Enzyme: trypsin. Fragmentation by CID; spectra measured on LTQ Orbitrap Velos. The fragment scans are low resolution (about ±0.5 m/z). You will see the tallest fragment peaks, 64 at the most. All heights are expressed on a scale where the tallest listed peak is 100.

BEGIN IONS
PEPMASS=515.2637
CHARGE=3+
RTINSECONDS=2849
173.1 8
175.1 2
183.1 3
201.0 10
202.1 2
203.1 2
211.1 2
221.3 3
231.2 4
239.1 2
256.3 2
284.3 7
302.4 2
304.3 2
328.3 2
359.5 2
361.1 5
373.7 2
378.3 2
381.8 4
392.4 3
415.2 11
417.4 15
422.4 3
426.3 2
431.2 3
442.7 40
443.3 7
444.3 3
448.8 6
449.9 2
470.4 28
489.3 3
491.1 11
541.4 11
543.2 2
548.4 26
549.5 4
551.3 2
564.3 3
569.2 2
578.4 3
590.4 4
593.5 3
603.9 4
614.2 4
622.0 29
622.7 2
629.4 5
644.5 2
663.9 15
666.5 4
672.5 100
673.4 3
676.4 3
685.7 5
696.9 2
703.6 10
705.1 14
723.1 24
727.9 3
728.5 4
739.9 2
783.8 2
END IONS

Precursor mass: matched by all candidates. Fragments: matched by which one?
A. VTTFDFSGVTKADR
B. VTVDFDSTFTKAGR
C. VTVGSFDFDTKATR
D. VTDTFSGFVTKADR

Selected: A, VTTFDFSGVTKADR. The b and y ion matches total 16 for A, 8 for B, 8 for C and 11 for D.

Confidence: confident, 99%
Fragment annotation:
- 173.1: a(2)
- 175.1: y(1)
- 201.0: b(2)
- 361.1: y(3)
- 373.7: y(7)^2+
- 415.2: y(11)^3+
- 417.4: y(8)^2+
- 442.7: y(12)-18^3+
- 489.3: y(4)
- 491.1: y(9)^2+
- 548.4: y(10)^2+
- 564.3: b(5)
- 590.4: y(5)
- 622.0: y(11)^2+
- 672.5: y(12)^2+
- 723.1: y(13)^2+